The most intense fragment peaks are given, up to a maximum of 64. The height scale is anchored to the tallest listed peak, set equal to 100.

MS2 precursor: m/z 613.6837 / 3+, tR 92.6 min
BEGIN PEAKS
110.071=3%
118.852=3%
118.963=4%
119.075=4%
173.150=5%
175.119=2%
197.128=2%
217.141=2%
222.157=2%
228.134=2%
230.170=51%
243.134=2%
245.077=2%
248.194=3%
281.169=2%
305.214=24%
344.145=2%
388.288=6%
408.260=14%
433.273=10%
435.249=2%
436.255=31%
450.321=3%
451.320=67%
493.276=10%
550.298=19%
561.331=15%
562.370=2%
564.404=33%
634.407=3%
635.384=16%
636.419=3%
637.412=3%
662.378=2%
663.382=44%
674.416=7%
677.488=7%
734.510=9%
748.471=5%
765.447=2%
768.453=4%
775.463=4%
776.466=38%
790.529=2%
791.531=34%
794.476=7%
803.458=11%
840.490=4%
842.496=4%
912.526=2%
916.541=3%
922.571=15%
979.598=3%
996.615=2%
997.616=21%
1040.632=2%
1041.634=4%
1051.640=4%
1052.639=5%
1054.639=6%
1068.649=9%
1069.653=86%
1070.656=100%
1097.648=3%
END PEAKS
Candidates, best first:
- [+304.2071]-QQLELDDELK[+304.2071] - almost certain, 99%
Modifications: a TMTpro tag on the N-terminus and a TMTpro tag on K10 | Formula: C68[13C]14H137N15[15N]4O27 | Theoretical neutral mass: 1838.0282 Da | Mass error: +0.6 ppm | Explained intensity: 22% | Backbone bonds with an ion: 7 of 9 | Residues whose order the peaks leave open: D6-E8
Assigned peaks:
451.32,y1 +K[+304.2071]
564.40,y2 +L
433.27,b1 +[+304.2071]-Q
561.33,b2 +Q
674.42,b3 +L
803.46,b4 +E
916.54,b5 +L
775.46,a4
305.21,intact tag

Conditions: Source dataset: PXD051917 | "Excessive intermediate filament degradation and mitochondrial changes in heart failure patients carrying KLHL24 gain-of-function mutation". Sampled organism(s): Homo sapiens. Proteolysis: trypsin. The fragmentation method was HCD, and the measurements were made on Orbitrap Exploris 480.